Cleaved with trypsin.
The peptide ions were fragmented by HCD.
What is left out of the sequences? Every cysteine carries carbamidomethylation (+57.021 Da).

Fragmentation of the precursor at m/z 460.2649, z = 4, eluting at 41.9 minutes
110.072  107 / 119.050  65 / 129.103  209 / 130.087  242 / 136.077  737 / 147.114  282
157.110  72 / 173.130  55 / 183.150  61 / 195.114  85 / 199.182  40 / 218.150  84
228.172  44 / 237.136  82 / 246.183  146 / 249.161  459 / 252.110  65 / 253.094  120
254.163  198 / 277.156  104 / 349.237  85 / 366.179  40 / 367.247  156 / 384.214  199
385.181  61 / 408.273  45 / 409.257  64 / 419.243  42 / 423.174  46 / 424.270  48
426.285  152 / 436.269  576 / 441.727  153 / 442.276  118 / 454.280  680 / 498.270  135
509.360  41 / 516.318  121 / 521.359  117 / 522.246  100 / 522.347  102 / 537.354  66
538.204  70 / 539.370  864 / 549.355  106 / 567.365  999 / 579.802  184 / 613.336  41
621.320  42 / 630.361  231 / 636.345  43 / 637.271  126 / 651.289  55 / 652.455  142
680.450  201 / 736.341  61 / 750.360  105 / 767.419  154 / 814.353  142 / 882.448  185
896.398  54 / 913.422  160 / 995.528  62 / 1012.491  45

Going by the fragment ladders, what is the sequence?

From precursor m/z 460.2649 and charge 4+, the neutral mass comes to 1837.030 Da.

y ladder, read from the C-terminal end, beginning with water plus a proton (19.018):
y1 147.114: +128.096 = K
y2 246.183: +99.069 = V
y 516.318: +270.135 = a gap, perhaps N + R
y 630.361: +114.043 = N
y 767.419: +137.058 = H
y 882.448: +115.029 = D
y 995.528: +113.080 = L/I
From the final y ion to the whole peptide (MH+): 842.51 = an unread stretch

b series | from N-terminus | start H+ (1.007):
b2 254.163: +253.156 = a gap, perhaps P + R
b3 367.247: +113.084 = L/I
b4 454.280: +87.033 = S
b5 567.365: +113.085 = L/I
b6 680.450: +113.085 = L/I

Given the precursor mass, the b ion at 680.450 and the y ion at 995.528 break bonds that are 163.07 apart: Y

These singly charged ions give only part of the sequence: [253.156]LSLLYLDHN[270.135]VK. Each L may be isoleucine.

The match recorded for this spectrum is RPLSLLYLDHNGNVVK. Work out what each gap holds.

Gap 253.156 -> RP (253.154)
Gap 270.135 -> GNV (270.133)
Whole peptide: calculated 1837.021 Da, measured 1837.030.

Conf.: 99%
Matched peaks: 110.072 is Imm-H; 129.103 is y1-18; 130.087 is y1-17; 136.077 is Imm-Y; 147.114 is y1; 173.130 is y3^2; 228.172 is y2-18; 237.136 is b2-17; 246.183 is y2; 249.161 is int LY-28; 252.110 is int HN; 253.094 is int DH; 254.163 is b2; 277.156 is int LY; 349.237 is b3-18; 366.179 is int LDH; 367.247 is b3; 384.214 is y7^2; 423.174 is int HNGN; 426.285 is a4; 436.269 is b4-18; 441.727 is y8^2; 454.280 is b4; 498.270 is y9^2; 516.318 is y5; 539.370 is a5; 549.355 is b5-18; 567.365 is b5; 579.802 is y10^2; 613.336 is y6-17; 630.361 is y6; 636.345 is y11^2; 652.455 is a6; 680.450 is b6; 767.419 is y7; 882.448 is y8; 995.528 is y9